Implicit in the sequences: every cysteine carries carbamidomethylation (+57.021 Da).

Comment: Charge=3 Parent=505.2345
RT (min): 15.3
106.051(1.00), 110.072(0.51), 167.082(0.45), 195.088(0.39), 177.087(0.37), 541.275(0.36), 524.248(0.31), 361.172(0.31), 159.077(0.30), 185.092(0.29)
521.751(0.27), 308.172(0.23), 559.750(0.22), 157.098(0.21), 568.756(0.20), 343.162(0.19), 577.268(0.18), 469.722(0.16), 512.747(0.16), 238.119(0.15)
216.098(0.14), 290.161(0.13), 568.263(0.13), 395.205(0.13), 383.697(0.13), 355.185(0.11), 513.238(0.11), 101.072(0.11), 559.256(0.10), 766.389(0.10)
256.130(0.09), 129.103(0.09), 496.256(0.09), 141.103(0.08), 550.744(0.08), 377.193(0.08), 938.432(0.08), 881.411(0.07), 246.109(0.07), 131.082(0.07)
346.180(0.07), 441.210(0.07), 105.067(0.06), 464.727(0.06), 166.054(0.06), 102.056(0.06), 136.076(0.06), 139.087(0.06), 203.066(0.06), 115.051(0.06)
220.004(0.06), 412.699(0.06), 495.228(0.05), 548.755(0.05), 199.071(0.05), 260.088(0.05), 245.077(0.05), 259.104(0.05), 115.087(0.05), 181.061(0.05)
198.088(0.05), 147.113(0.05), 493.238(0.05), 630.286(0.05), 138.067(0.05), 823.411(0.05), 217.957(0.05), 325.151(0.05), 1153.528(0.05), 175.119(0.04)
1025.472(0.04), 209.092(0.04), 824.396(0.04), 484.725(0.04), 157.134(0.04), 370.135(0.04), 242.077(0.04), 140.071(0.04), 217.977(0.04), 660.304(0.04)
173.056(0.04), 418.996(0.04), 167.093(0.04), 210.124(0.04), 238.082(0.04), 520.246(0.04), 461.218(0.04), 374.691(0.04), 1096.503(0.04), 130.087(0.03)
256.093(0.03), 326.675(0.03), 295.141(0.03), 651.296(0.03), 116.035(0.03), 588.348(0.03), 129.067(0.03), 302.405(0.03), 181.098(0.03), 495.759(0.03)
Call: HGLSEK(+114.04)GDSQPSAS
Confidence: secure, 99%
Alternatives: -
Elemental formula: C60H96N20O26
Calculated mass: 1512.6805 Da
Share of listed intensity explained: 66%
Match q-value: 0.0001
Protein's organism: Homo sapiens
Measured neutral mass: 1512.682 Da
Residues the ladder does not order: H1-G2, P11-S12
Fragment matches: 101.072 = imm(Q), 102.056 = imm(E), 106.051 = y1, 110.072 = imm(H), 157.098 = internal PS-CO, 159.077 = y2-H2O, 167.082 = internal PS-H2O, 167.093 = a2, 173.056 = internal GD, 177.087 = y2, 185.092 = internal PS, 195.088 = b2, 198.088 = internal SQ-H2O, 203.066 = internal DS, 216.098 = internal SQ, 238.119 = internal PSA-H2O, 242.077 = internal GDS-H2O, 246.109 = y3-H2O, 256.130 = internal PSA, 260.088 = internal GDS, 290.161 = b3-H2O, 308.172 = b3, 343.162 = y4-H2O, 361.172 = y4, 374.691 = b6-H2O(2+), 377.193 = b4-H2O, 383.697 = b6(2+), 395.205 = b4, 469.722 = b8(2+), 496.256 = a5, 513.238 = b9(2+), 524.248 = b5, 568.263 = b10-H2O(2+), 568.756 = b10-NH3(2+), 577.268 = b10(2+), 651.296 = y12-H2O(2+), 660.304 = y12(2+), 766.389 = b6, 823.411 = b7, 938.432 = b8, 1025.472 = b9, 1153.528 = b10

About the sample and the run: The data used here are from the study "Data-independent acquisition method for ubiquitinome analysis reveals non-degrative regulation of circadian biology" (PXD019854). Organism(s): Homo sapiens. Sample conditions: strain: U2OS; material: cells; treatment: MG132 (proteasome inhibitor); dose: 10 µM; time: 4 h; medium: DMEM with 10% fetal bovine serum; extract: diGly (K-ε-GG) antibody enrichment; fraction: pool P2. Digestion was done with trypsin. Acquired on Q Exactive with HCD.